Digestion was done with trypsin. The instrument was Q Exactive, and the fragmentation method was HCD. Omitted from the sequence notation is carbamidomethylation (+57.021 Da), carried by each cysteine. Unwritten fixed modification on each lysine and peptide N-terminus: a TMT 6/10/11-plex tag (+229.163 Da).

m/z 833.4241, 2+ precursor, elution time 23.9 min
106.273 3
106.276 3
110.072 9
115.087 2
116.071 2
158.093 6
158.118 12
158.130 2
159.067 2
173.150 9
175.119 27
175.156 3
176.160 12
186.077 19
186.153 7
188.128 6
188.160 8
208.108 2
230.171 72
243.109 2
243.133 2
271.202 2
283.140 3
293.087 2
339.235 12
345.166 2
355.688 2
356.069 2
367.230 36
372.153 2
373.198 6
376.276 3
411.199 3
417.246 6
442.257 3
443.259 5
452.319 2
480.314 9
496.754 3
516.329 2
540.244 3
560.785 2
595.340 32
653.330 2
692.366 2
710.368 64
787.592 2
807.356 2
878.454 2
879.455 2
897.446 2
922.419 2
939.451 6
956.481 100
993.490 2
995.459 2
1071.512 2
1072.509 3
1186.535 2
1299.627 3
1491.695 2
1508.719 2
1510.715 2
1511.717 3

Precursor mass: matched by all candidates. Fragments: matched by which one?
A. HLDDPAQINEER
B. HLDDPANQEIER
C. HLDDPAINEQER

Option B: HLDDPANQEIER. b and y ions matched to peaks: 10 for A, 13 for B and 10 for C.

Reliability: very high, 99%
Assigned peaks: 956.48 = y8, 230.17 = cleaved tag, 710.37 = b4, 367.23 = b1, 595.34 = b3, 175.12 = y1, 339.24 = a1, 480.31 = b2, 110.07 = imm H, 158.09 = y1-17, 417.25 = y3, 939.45 = y8-17, 411.20 = internal PANQ, 496.75 = b7^2, 283.14 = internal PAN, 1299.63 = y11, 540.24 = internal PANQE, 560.79 = b8^2, 243.11 = internal NQ, 372.15 = internal NQE, 879.46 = b6+i, 1186.54 = y10, 243.13 = internal EI, 878.45 = b6, 452.32 = a2, 1071.51 = y9, 653.33 = internal PANQEI